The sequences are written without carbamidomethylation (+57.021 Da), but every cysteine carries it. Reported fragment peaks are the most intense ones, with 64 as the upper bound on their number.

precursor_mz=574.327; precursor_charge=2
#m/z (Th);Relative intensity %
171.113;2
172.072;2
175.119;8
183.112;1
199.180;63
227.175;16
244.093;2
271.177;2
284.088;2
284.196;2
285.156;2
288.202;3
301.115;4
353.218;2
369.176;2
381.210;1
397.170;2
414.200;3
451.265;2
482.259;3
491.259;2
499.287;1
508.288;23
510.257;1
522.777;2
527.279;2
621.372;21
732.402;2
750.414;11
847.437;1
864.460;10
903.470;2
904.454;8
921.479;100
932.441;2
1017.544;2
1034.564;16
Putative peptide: LLGNELGYLR
Estimated confidence: 99%
Formula: C52H86N14O15; Theoretical neutral mass: 1146.6397 Da; Share of listed intensity explained: 95%; Bonds covered: 9 of 9; Protein: Vitellogenin domain-containing protein (apobb.1, A0A8C4GX89); Taxon: Dicentrarchus labrax; Observed mass: 1146.639 Da
Peak identities:
921.48: y8+
199.18: a2+
508.29: y4+
621.37: y5+
227.18: b2+
1034.56: y9+
750.41: y6+
864.46: y7+
175.12: y1+
904.45: y8-NH3+
301.12: internal GNE
414.20: internal LGNE
288.20: y2+
451.27: y3+
1017.54: y9-NH3+
285.16: internal LGN
172.07: internal GN
271.18: y2-NH3+
732.40: y6-H2O+
284.20: b3+
491.26: y4-NH3+
244.09: internal NE
527.28: b5+
171.11: internal LG
903.47: y8-H2O+
847.44: y7-NH3+
499.29: a5+
510.26: b5-NH3+
381.21: b4-NH3+

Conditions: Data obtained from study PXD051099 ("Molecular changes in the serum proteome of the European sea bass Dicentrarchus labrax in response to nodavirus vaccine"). The analysed material came from Dicentrarchus labrax. The study characterises the serum proteome of European sea bass by shotgun proteomics and compares serum from fish vaccinated against red-spotted grouper nervous necrosis nodavirus (RGNNV) with serum from unvaccinated fish. The sample: material: blood serum. Proteins were cut into peptides with trypsin. Analysis was carried out on Orbitrap Exploris 480.